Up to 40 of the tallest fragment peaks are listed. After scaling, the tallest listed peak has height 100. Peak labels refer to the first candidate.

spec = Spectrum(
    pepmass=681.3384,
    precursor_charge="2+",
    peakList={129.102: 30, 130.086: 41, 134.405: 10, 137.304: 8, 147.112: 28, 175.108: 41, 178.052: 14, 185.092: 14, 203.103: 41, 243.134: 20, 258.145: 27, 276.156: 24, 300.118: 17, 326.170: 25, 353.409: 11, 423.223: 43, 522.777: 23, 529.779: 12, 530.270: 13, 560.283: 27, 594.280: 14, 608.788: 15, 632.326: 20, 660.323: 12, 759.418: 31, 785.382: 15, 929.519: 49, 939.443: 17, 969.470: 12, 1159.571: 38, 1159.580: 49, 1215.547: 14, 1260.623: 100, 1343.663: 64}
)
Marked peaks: {"y1": 147.112, "y2": 276.156, "y3": 423.223, "y4": 560.283, "y6": 759.418, "y8": 929.519, "y9^2+": 522.777, "y10": 1159.571, "y11": 1260.623, "b2": 203.103, "b9": 939.443, "y1-H2O": 129.102, "y1-NH3": 130.086, "y2-H2O": 258.145, "b2-H2O": 185.092, "b3-H2O": 300.118, "a2": 175.108}
Putative IDs:
1) TTDDGLKAHFEK, 99%
Modified residues: none | Molecular formula: C59H92N16O21 | Calculated mass: 1360.6623 Da | Precursor mass error: -0.0 ppm | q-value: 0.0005 | Species: Drosophila melanogaster | Order taken from the database: G5-L6, K7-A8

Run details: organism=Drosophila melanogaster. The study identifies proteins that bind Vha68-3 in Drosophila S2 cells. HA-tagged Vha68-3 was expressed and immunoprecipitated with anti-HA beads, and bound proteins were identified by label-free LC-MS/MS and compared with a control immunoprecipitation. Conditions of this sample: strain: S2 cell line; material: cells; extract: anti-HA immunoprecipitate, in-gel digest. Digestion protease: trypsin. The instrument used was Orbitrap Fusion Lumos. Multiply charged fragments may be listed at their singly charged m/z, since the data were charge-deconvoluted.